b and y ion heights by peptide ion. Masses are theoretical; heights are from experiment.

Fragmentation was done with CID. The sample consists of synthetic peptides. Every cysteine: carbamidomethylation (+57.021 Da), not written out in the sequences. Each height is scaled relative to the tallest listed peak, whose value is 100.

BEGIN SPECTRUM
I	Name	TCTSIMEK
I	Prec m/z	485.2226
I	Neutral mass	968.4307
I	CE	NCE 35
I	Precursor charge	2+
mass/charge    Int.           Annotation
147.113        1.0            y1+
262.086        31.1           b2+
276.155        2.5            y2+
304.160        0.1            y5++
363.133        5.0            b3+
407.196        6.5            y3+
434.699        12.0           y7++
450.165        1.0            b4+
520.280        2.6            y4+
563.249        1.0            b5+
607.312        14.2           y5+
694.290        1.0            b6+
708.360        100.0          y6+
823.332        1.6            b7+
868.390        2.5            y7+
END SPECTRUM

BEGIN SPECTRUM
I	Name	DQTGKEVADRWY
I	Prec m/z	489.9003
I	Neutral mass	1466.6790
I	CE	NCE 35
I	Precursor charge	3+
mass/charge    Int.           Annotation
182.081        13.2           y1+
244.093        23.1           b2+
320.148        1.3            y4++
330.153        1.9            b6++
345.140        5.4            b3+
355.666        18.9           y5++
368.160        4.1            y2+
379.688        7.9            b7++
405.201        3.6            y6++
415.206        26.0           b8++
469.722        2.1            y7++
472.720        38.2           b9++
524.262        4.1            y3+
530.257        1.8            b5+
533.769        2.2            y8++
550.770        5.3            b10++
562.280        24.6           y9++
612.804        100.0          y10++
639.289        32.6           y4+
643.810        39.9           b11++
659.299        10.7           b6+
676.833        0.9            y11++
710.326        37.2           y5+
758.368        6.3            b7+
809.394        1.2            y6+
829.405        0.4            b8+
938.437        0.3            y7+
944.432        0.1            b9+
END SPECTRUM

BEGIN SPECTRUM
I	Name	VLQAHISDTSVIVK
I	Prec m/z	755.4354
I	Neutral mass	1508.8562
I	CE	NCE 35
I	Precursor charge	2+
mass/charge    Int.           Annotation
213.160        2.3            b2+
246.181        8.3            y2+
341.218        9.9            b3+
359.265        9.2            y3+
375.219        0.6            b7++
381.224        2.2            y7++
412.255        8.7            b4+
458.334        9.5            y4+
481.282        1.7            y9++
483.256        4.3            b9++
526.772        3.7            b10++
545.366        6.6            y5+
549.314        29.6           b5+
549.811        29.6           y10++
576.306        8.1            b11++
585.330        7.2            y11++
632.848        13.4           b12++
646.413        28.8           y6+
649.359        30.4           y12++
662.398        57.9           b6+
682.383        4.8            b13++
705.901        100.0          y13++
749.430        5.0            b7+
761.440        2.9            y7+
848.472        65.1           y8+
864.457        26.2           b8+
961.556        40.8           y9+
965.505        4.4            b9+
1052.537       6.0            b10+
1098.615       28.9           y10+
1151.605       17.5           b11+
1169.652       22.0           y11+
1264.690       26.6           b12+
1297.711       2.1            y12+
1363.758       14.5           b13+
1410.795       1.0            y13+
END SPECTRUM

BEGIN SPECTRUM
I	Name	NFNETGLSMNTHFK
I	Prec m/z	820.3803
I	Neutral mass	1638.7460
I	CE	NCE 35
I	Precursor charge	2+
mass/charge    Int.           Annotation
262.119        8.0            b2+
294.181        8.7            y2+
376.162        6.3            b3+
431.240        7.6            y3+
489.247        1.5            y8++
505.204        14.0           b4+
532.288        10.6           y4+
568.282        5.4            y10++
606.252        7.5            b5+
632.803        2.6            y11++
646.331        30.8           y5+
663.273        6.3            b6+
689.825        51.4           y12++
747.328        2.7            b13++
763.359        19.7           y13++
776.357        15.0           b7+
777.371        37.1           y6+
863.389        6.0            b8+
864.403        100.0          y7+
977.487        24.4           y8+
994.430        2.0            b9+
1034.509       82.1           y9+
1108.473       3.9            b10+
1135.556       72.8           y10+
1209.521       2.7            b11+
1264.599       23.0           y11+
1346.579       14.2           b12+
1378.642       19.9           y12+
1493.648       7.7            b13+
1525.710       0.1            y13+
END SPECTRUM

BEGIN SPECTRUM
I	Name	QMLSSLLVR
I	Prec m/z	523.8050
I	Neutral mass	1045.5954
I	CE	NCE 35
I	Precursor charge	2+
mass/charge    Int.           Annotation
175.119        35.7           y1+
260.106        54.6           b2+
274.187        64.3           y2+
294.197        4.1            y5++
373.190        28.7           b3+
387.271        84.2           y3+
394.255        35.0           y7++
460.222        11.4           b4+
500.355        43.1           y4+
547.254        2.6            b5+
587.388        55.9           y5+
660.339        7.9            b6+
674.420        100.0          y6+
773.423        12.1           b7+
787.504        71.5           y7+
872.491        13.5           b8+
918.544        6.9            y8+
END SPECTRUM

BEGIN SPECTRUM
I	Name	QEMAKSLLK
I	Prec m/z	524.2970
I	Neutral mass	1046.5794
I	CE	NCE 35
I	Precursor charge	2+
mass/charge    Int.           Annotation
258.108        28.4           b2+
260.197        9.6            y2+
294.644        1.2            b5++
330.226        1.4            y6++
338.160        1.3            b6++
373.281        12.0           y3+
389.149        14.6           b3+
394.702        2.4            b7++
395.746        31.8           y7++
451.244        29.3           b8++
460.186        69.1           b4+
460.268        69.1           y8++
460.313        69.1           y4+
588.281        28.2           b5+
588.408        28.2           y5+
659.445        46.1           y6+
788.397        7.4            b7+
790.486        100.0          y7+
901.481        37.7           b8+
919.528        9.6            y8+
END SPECTRUM

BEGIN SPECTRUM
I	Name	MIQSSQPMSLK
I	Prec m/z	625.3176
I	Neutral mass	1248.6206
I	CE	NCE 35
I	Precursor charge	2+
mass/charge    Int.           Annotation
245.132        18.6           b2+
260.197        1.2            y2+
288.165        1.7            y5++
347.229        4.6            y3+
352.194        0.2            y6++
373.190        31.1           b3+
439.226        1.8            y8++
460.222        15.9           b4+
478.269        4.1            y4+
503.255        79.9           y9++
547.254        14.3           b5+
559.797        10.1           y10++
575.322        100.0          y5+
675.313        54.5           b6+
703.381        23.1           y6+
772.366        9.7            b7+
790.413        22.8           y7+
877.445        68.9           y8+
903.406        4.2            b8+
990.438        2.2            b9+
1005.503       53.1           y9+
1103.522       31.9           b10+
1118.587       1.7            y10+
END SPECTRUM

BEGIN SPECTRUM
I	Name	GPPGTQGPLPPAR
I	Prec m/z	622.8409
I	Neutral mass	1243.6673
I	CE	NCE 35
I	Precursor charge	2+
mass/charge    Int.           Annotation
175.119        0.4            y1+
246.156        0.4            y2+
252.134        2.8            b3+
309.156        2.8            b4+
343.209        5.1            y3+
354.214        0.4            y7++
410.203        6.9            b5+
418.243        0.1            y8++
440.262        100.0          y4+
468.767        0.7            y9++
497.277        0.3            y10++
538.262        19.4           b6+
545.804        53.2           y11++
553.346        1.0            y5+
594.330        18.6           y12++
595.283        9.6            b7+
650.398        23.9           y6+
692.336        1.0            b8+
707.420        52.3           y7+
805.420        45.2           b9+
835.478        19.7           y8+
902.473        2.7            b10+
936.526        7.3            y9+
993.548        10.8           y10+
999.526        0.7            b11+
1070.563       5.2            b12+
1090.600       57.8           y11+
1187.653       0.1            y12+
END SPECTRUM

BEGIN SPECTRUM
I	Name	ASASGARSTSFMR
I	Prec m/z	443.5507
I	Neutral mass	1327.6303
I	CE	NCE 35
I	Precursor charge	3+
mass/charge    Int.           Annotation
159.076        7.5            b2+
175.119        2.7            y1+
227.118        1.0            y3++
230.114        1.3            b3+
270.634        0.8            y4++
301.156        1.2            b7++
306.159        0.8            y2+
317.146        3.7            b4+
321.157        0.4            y5++
344.672        2.1            b8++
364.673        1.0            y6++
374.167        2.2            b5+
395.196        4.7            b9++
442.724        0.1            y7++
445.204        0.1            b6+
453.228        1.8            y3+
478.243        4.6            y8++
506.753        22.2           y9++
512.246        0.7            b11++
540.260        5.7            y4+
550.269        43.9           y10++
577.767        3.0            b12++
585.788        100.0          y11++
601.305        1.5            b7+
629.304        17.0           y12++
641.308        1.0            y5+
688.337        0.3            b8+
728.340        0.8            y6+
789.385        0.4            b9+
876.417        0.1            b10+
END SPECTRUM